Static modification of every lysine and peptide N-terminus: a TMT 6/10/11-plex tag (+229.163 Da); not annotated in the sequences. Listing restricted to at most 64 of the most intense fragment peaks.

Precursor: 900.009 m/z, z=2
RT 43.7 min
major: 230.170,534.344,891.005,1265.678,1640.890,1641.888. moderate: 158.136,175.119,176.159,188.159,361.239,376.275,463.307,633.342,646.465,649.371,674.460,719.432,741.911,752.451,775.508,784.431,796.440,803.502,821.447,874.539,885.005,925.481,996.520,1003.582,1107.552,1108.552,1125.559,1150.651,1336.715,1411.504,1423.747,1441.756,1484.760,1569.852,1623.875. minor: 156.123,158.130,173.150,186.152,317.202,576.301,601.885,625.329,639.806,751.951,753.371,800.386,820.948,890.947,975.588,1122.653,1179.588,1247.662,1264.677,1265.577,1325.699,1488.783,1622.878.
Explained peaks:
376.275,y1 +K
463.307,y2 +S
534.344,y3 +A
649.371,y4 +D
796.440,y5 +F
925.481,y6 +E
996.520,y7 +A
1125.559,y8 +E
741.911,y9^2 +K
317.202,b1 +S
674.460,b2 +K
803.502,b3 +E
874.539,b4 +A
1003.582,b5 +E
1150.651,b6 +F
1265.678,b7 +D
633.342,b7^2
1336.715,b8 +A
1423.747,b9 +S
1107.552,y8-H2O
1247.662,b7-H2O
646.465,a2
775.508,a3
975.588,a5
1122.653,a6
891.005,precursor-H2O^2
230.170,whole tag
1108.552,y8-H2O iso1
Peptide: SKEAEFDASK
Match confidence: very high
PTMs: only the fixed ones
Chemical formula: C71[13C]12H134N15[15N]3O25
Calculated mass: 1798.0081 Da
Share of listed intensity explained: 55%
Backbone bonds with an ion: 9 of 9
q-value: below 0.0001
Protein: Myosin light chain 3 (MYL3, A0A9L0TG32)
Taxon: Equus caballus
Order not shown by the fragments: none

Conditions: The biological source of the sample is Equus caballus. The enzyme used for digestion was trypsin. Spectrometer: Q Exactive HF.